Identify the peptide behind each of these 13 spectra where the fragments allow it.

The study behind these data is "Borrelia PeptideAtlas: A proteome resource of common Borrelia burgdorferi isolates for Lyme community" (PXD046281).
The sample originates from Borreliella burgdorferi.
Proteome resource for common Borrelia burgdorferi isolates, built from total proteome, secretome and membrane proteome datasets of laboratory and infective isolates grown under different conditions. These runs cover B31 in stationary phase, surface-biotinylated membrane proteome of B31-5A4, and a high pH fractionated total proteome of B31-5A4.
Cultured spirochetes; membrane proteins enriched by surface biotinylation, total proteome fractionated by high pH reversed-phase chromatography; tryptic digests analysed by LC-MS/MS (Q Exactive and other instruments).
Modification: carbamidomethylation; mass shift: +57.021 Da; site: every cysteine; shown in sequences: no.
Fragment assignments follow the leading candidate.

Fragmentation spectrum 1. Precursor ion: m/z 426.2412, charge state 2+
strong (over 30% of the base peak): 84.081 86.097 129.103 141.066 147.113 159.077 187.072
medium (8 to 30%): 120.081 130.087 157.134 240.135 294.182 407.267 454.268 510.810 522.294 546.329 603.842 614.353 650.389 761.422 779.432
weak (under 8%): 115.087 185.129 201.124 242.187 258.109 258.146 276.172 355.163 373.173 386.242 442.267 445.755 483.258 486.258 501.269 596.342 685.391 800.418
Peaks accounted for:
mz,ion
84.08,imm(K-NH3)
86.10,imm(L/I)
120.08,imm(F)
129.10,y1-H2O
130.09,y1-NH3
147.11,y1
157.13,a2
185.13,b2
240.14,internal-IGS-H2O
258.15,internal-IGS
276.17,y2-H2O
294.18,y2
373.17,internal-IGSN[Deamidated]
407.27,y3
522.29,y4
761.42,y7-H2O
779.43,y7
Rank 1: AIGSN[Deamidated]LFK picked at isotope +1 (confident, 99%)
Modified residues: deamidation on N5
Share of listed intensity explained: 60%
Order not shown by the fragments: G3-S4

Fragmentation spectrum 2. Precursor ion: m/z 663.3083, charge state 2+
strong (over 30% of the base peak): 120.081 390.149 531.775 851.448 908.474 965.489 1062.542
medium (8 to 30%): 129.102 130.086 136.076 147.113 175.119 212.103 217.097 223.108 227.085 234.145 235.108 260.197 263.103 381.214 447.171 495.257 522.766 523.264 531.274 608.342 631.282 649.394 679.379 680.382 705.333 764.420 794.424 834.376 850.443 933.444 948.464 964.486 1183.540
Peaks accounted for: no ion series assigned
Rank 1: unassigned

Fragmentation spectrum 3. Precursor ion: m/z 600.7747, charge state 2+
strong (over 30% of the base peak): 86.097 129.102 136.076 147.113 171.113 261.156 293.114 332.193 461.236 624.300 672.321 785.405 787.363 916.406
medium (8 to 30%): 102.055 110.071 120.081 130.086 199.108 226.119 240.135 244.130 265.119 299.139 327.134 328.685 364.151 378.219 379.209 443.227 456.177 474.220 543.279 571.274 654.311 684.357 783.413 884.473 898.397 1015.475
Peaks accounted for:
mz,ion
86.10,imm(L/I)
129.10,y1-H2O
130.09,y1-NH3
136.08,imm(Y)
147.11,y1
244.13,y2-NH3
261.16,y2
332.19,y3
898.40,y7-NH3
Rank 1: [Acetyl]-QNNIIY[Phospho]ANK picked at isotope +1 (possible, 50%); else [Acetyl]-QNN[Deamidated]IIY[Phospho]ANK (unlikely, 25%); else [Acetyl]-QN[Deamidated]NIIY[Phospho]ANK (unlikely, 10%)

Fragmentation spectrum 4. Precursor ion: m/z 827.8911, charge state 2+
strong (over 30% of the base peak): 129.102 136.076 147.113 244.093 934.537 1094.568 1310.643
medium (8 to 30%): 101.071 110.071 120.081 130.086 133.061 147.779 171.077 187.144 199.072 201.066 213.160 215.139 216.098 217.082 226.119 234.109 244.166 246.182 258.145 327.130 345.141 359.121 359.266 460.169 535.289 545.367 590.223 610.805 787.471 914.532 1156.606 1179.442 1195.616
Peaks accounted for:
mz,ion
101.07,imm(Q)
120.08,imm(F)
129.10,y1-H2O
130.09,y1-NH3
147.11,y1
199.07,b2-H2O
213.16,internal-VL
216.10,internal-QS
217.08,b2
244.09,internal-N[Deamidated]Q
246.18,y2
327.13,b3-H2O
345.14,b3
359.12,internal-N[Deamidated]QD
359.27,y3
460.17,b4
545.37,y5
787.47,y7
934.54,y8
1094.57,y9
1179.44,b10-H2O
1195.62,y10
1310.64,y11
Rank 1: TN[Deamidated]QDTCFNQSVLVK (probable, 90%); else TNQ[Deamidated]DTCFNQSVLVK (unlikely, 10%)
Localization is not certain.
Modified residues: deamidation on N2
Share of listed intensity explained: 71%
Order not shown by the fragments: T1-N2, N8-Q9, S10-V11

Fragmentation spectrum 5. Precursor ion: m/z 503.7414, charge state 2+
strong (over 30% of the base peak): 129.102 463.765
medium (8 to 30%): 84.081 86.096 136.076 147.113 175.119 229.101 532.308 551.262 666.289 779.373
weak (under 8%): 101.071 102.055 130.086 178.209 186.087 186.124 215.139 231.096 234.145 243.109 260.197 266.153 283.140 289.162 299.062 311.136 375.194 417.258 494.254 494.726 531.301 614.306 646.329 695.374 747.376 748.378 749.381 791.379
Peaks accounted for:
mz,ion
84.08,imm(K-NH3)
86.10,imm(L/I)
129.10,y1-H2O
130.09,y1-NH3
136.08,imm(Y)
147.11,y1
260.20,y2
494.73,prec-H2O^2+
666.29,y4
779.37,y5
Rank 1: [Acetyl]-ANLYY[Phospho]IK (likely, 65%); else [Acetyl]-ANLY[Phospho]YIK (unlikely, 25%)
Localization is not certain.

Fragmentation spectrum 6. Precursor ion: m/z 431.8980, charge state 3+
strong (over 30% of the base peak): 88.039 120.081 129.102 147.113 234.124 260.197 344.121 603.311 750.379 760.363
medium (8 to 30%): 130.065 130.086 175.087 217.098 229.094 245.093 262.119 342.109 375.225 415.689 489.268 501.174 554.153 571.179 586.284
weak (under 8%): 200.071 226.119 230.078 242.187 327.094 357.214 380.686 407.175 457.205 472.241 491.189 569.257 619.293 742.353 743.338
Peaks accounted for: no ion series assigned
Rank 1: unassigned

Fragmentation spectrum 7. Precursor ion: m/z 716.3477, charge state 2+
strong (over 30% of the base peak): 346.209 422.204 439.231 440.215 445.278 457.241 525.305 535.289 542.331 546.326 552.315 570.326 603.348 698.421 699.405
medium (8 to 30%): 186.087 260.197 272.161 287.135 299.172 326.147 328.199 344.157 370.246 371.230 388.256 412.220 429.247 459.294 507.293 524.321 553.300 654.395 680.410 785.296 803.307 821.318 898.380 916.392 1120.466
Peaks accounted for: no ion series assigned
Rank 1: not identified

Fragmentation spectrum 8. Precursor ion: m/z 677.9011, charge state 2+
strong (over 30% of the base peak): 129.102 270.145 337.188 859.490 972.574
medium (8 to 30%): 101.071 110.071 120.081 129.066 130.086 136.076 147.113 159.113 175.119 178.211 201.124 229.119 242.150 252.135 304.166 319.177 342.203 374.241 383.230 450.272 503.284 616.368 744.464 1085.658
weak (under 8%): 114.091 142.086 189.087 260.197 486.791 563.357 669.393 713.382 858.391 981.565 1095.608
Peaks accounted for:
mz,ion
129.10,y1-H2O
130.09,y1-NH3
147.11,y1
201.12,internal-LN[Deamidated]-CO
229.12,internal-LN[Deamidated]
242.15,a2
252.14,b2-H2O
260.20,y2
270.15,b2
342.20,internal-LN[Deamidated]I
374.24,y3
383.23,b3
486.79,y8^2+
503.28,y4
616.37,y5
669.39,prec-NH3^2+
744.46,y6
972.57,y8
981.57,b8
1085.66,y9
1095.61,b9
Rank 1: [Acetyl]-LNLN[Deamidated]IKLENLK (probable, 95%)
Modified residues: acetylation on the N-terminus and deamidation on N4
Share of listed intensity explained: 60%
Order not shown by the fragments: L1-N2, N4-I5

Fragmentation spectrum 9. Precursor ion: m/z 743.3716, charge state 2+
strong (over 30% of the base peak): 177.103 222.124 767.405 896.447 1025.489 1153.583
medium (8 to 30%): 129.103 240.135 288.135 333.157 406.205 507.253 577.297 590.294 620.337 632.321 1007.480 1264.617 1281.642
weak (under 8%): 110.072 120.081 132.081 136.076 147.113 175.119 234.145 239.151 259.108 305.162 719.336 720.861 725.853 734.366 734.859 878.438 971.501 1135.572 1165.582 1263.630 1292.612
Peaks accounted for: no ion series assigned
Rank 1: unknown

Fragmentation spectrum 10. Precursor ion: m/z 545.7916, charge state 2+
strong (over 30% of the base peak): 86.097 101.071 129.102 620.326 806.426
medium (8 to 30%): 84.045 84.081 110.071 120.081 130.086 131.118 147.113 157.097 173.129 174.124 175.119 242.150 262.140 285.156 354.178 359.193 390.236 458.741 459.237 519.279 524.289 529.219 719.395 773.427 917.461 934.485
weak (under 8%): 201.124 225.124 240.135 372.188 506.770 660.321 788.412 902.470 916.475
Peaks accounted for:
mz,ion
84.05,imm(E-H2O)
84.08,imm(K-NH3)
86.10,imm(L/I)
101.07,imm(Q)
129.10,y1-H2O
130.09,y1-NH3
147.11,y1
173.13,internal-VT-CO
201.12,internal-VT
262.14,y2
359.19,internal-TEK
390.24,y3
458.74,y8-H2O^2+
459.24,y8-NH3^2+
519.28,y4
620.33,y5
719.40,y6
788.41,y7-H2O
806.43,y7
916.48,y8-H2O
917.46,y8-NH3
934.49,y8
Rank 1: [Acetyl]-LQSVTEKDK picked at isotope +1 (probable, 90%)
Modified residues: acetylation on the N-terminus
Share of listed intensity explained: 74%
Order not shown by the fragments: none

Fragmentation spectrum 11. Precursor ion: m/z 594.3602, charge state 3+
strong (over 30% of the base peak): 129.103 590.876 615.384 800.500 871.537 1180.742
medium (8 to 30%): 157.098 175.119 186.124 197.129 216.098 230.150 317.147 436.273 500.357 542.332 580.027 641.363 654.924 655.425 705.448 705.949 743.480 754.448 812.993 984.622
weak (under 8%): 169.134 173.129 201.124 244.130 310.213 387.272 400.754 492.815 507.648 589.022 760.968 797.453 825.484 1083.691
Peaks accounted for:
mz,ion
169.13,internal-PV-CO
175.12,y1
186.12,internal-GK
197.13,internal-PV
216.10,internal-SQ
230.15,internal-TK
244.13,internal-KD
310.21,internal-PVI
317.15,internal-SQT
387.27,y3
400.75,y7^2+
436.27,y8^2+
492.82,y9^2+
500.36,y4
542.33,y15^3+
590.88,y11^2+
615.38,y5
654.92,y12^2+
655.43,y12^2+ isotope
705.45,y13^2+
705.95,y13^2+ isotope
743.48,y6
760.97,y14-NH3^2+
800.50,y7
812.99,y15^2+
871.54,y8
984.62,y9
1083.69,y10
1180.74,y11
Rank 1: [Acetyl]-ISQTKPVIAGKDLVLR picked at isotope +1 (probable, 95%)
Modified residues: acetylation on the N-terminus
Share of listed intensity explained: 75%
Order not shown by the fragments: S2-Q3, V14-L15

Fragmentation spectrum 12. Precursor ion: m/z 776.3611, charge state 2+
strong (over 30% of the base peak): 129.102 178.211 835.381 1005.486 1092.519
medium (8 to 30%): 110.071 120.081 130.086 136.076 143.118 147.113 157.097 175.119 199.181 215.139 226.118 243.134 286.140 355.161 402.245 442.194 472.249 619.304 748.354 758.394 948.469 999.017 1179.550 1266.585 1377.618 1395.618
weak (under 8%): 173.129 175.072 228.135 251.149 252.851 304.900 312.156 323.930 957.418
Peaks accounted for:
mz,ion
175.12,y1
619.30,y5
748.35,y6
835.38,y7
948.47,y8
1005.49,y9
1092.52,y10
1179.55,y11
1266.59,y12
1377.62,y13-H2O
1395.62,y13
Rank 1: [Acetyl]-IESSSGLSESEIDR picked at isotope +1 (confident, 99%)
Modified residues: acetylation on the N-terminus
Share of listed intensity explained: 38%
Order not shown by the fragments: S10-D13

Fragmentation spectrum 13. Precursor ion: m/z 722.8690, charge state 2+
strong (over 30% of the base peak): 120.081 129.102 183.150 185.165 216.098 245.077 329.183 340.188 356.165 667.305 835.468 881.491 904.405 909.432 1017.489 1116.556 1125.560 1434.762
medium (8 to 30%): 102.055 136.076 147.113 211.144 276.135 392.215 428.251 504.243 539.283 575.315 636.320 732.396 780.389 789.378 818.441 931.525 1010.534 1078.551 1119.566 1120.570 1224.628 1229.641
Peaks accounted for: no ion series assigned
Rank 1: not identified